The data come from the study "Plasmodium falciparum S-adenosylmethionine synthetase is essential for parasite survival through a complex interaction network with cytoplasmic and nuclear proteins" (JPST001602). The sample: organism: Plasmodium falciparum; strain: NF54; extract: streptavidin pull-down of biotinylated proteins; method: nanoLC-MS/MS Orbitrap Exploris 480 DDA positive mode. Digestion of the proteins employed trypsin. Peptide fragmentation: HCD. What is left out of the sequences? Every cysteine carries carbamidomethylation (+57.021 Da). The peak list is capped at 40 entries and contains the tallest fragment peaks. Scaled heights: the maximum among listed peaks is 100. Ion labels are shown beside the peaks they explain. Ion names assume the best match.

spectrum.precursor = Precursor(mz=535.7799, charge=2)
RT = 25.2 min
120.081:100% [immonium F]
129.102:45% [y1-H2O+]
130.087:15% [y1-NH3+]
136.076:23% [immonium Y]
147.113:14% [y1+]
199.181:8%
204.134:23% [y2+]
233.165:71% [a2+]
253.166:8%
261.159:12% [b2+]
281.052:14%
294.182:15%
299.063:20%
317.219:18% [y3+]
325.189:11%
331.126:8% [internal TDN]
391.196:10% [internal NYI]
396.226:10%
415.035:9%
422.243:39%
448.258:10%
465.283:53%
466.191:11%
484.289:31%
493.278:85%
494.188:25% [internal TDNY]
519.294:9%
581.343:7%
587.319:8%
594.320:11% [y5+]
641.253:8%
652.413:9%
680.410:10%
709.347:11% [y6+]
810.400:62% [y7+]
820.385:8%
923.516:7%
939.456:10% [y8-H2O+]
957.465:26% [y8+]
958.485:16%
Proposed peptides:
#1 IFTDNYIGK (99%)
Elemental formula: C50H75N11O15
Monoisotopic mass: 1069.5444 Da
Precursor error: +0.8 ppm
Cleavages seen: 7 of 8
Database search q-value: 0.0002
Precursor neutral mass: 1069.545 Da